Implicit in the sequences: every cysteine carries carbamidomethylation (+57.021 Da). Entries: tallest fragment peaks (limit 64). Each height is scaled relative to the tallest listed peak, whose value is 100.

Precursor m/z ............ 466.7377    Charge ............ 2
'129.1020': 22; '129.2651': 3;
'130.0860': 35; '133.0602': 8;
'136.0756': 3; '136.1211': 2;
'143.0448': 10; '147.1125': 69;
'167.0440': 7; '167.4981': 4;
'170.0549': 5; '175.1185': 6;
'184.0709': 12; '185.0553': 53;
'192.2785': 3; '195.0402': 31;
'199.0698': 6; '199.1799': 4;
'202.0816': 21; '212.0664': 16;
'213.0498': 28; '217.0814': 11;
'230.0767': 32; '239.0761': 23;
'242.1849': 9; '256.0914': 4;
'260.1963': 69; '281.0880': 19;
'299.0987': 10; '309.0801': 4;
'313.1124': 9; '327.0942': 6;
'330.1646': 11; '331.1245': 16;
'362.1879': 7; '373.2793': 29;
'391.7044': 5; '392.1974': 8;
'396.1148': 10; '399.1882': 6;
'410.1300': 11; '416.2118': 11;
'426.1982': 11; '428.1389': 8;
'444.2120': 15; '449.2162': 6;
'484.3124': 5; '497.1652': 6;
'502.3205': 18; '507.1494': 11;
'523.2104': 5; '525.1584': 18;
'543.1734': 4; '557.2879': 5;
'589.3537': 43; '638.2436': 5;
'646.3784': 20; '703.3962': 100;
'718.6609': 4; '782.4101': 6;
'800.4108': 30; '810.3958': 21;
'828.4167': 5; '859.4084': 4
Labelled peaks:
y1: 147.1125
y2: 260.1963
y3: 373.2793
y4: 502.3205
y5: 589.3537
y6: 646.3784
y7: 703.3962
b2: 230.0767
y1-H2O: 129.1020
y1-NH3: 130.0860
y2-H2O: 242.1849
y4-H2O: 484.3124
y8-NH3: 800.4108
b2-H2O: 212.0664
b2-NH3: 213.0498
b4-NH3: 327.0942
a2: 202.0816
internal-SE-H2O: 199.0698
internal-SE: 217.0814
internal-SEI: 330.1646
internal-GGSE: 331.1245
Proposed peptide: DNGGSEILK
Confidence: firm
Modifications: none | Calculated monoisotopic mass: 931.4611 Da | Share of listed intensity explained: 59% | Cleavages seen: 7 of 8 | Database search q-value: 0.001 | Precursor neutral mass: 931.461 Da

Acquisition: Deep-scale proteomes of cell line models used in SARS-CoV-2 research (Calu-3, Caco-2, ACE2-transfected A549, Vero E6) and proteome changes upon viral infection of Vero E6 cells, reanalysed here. enzyme=trypsin. The mass spectrometer used for acquisition was Orbitrap Fusion Lumos.